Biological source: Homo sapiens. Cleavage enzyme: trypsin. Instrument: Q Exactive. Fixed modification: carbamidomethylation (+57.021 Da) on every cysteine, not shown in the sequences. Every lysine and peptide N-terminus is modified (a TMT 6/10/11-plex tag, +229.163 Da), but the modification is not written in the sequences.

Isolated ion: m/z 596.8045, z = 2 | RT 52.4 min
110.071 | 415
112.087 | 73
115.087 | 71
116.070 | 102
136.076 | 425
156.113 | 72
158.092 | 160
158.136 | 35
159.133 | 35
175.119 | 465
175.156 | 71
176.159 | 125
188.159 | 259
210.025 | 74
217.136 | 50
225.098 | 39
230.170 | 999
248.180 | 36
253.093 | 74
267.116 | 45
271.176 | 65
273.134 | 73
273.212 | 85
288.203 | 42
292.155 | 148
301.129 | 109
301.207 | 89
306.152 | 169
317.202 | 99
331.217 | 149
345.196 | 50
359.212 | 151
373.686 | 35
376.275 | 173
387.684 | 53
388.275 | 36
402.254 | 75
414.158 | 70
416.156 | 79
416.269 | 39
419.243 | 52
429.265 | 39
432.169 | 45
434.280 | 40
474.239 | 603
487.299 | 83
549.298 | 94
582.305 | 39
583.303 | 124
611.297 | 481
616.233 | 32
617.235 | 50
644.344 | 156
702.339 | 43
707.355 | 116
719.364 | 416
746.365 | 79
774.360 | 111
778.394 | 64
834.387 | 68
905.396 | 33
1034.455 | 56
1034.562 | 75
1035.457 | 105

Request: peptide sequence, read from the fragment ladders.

Precursor: m/z 596.8045; charge: 2+; neutral mass: 1191.594 Da.

Reading the y ions from the C-terminus, with water plus a proton (19.018) as the start:
y1 175.119: +156.101 = R
y2 288.203: +113.084 = L/I
y3 419.243: +131.040 = M
y4 582.305: +163.062 = Y
y5 719.364: +137.059 = H
y6 834.387: +115.023 = D
Gap between the last y ion and the whole peptide (MH+): 358.21 = E with the terminal +229.16

b ladder from the N-terminus, baseline proton = 1.007:
b1 359.212: +358.205 = E with the terminal +229.16
b2 474.239: +115.027 = D
b3 611.297: +137.058 = H
b4 774.360: +163.063 = Y
b5 905.396: +131.036 = M
Between the last b ion and the whole peptide (MH+ - H2O): 269.20 = a gap that could be L/I + R

EDHYMLR matches; calculated mass 1191.591 Da. The mass differences alone cannot distinguish L from I.

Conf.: confident, 99%
Assigned peaks: 110.071 immonium H, 112.087 immonium R-17, 136.076 immonium Y, 158.092 y1-17, 175.119 y1, 225.098 int(DH-28), 230.170 tag ion, 253.093 int(DH), 271.176 y2-17, 273.134 int(HY-28), 288.203 y2, 301.129 int(HY), 331.217 a1, 359.212 b1, 387.684 b4^2, 416.156 int(DHY), 419.243 y3, 432.169 int(HYM), 474.239 b2, 582.305 y4, 583.303 a3, 611.297 b3, 702.339 y5-17, 719.364 y5, 746.365 a4, 774.360 b4, 834.387 y6, 905.396 b5